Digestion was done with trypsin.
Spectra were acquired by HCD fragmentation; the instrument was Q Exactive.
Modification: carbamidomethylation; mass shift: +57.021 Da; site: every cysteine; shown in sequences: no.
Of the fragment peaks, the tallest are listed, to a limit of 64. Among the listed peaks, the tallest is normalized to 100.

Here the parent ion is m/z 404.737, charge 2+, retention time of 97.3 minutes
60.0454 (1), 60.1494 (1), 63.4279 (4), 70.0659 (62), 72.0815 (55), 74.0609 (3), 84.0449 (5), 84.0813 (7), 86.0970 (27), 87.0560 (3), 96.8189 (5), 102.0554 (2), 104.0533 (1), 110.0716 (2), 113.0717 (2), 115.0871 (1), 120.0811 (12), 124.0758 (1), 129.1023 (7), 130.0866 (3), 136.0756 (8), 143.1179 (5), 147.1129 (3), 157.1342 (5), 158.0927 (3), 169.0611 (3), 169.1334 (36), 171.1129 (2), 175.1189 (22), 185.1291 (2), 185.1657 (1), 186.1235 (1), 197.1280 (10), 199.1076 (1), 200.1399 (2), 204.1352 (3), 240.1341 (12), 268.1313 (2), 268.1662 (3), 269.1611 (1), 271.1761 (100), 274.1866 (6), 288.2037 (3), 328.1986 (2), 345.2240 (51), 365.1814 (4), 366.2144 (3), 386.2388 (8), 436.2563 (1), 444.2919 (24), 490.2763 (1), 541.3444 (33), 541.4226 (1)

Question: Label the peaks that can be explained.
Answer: 175.1189 (y1 +R), 274.1866 (y2 +V), 345.2240 (y3 +A), 444.2919 (y4 +V), 541.3444 (y5 +P), 271.1761 (y5++), 169.0611 (b2 +[Gln->pyro-Glu]-QG), 268.1313 (b3 +V), 365.1814 (b4 +P), 158.0927 (y1-NH3), 328.1986 (y3-NH3), 84.0449 (a1), 240.1341 (a3), 143.1179 (int. VA-CO), 169.1334 (int. VP-CO), 171.1129 (int. VA), 197.1280 (int. VP), 268.1662 (int. PVA), 70.0659 (P immonium), 72.0815 (V immonium)

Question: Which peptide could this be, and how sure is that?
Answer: [Gln->pyro-Glu]-QGVPVAVR 99%

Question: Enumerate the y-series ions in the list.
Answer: y1, y2, y3, y4 and y5.

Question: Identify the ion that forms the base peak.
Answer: m/z 271.1761: y5++, the last 5 residues (PVAVR), charge 2+.

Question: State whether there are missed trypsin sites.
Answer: No site was missed.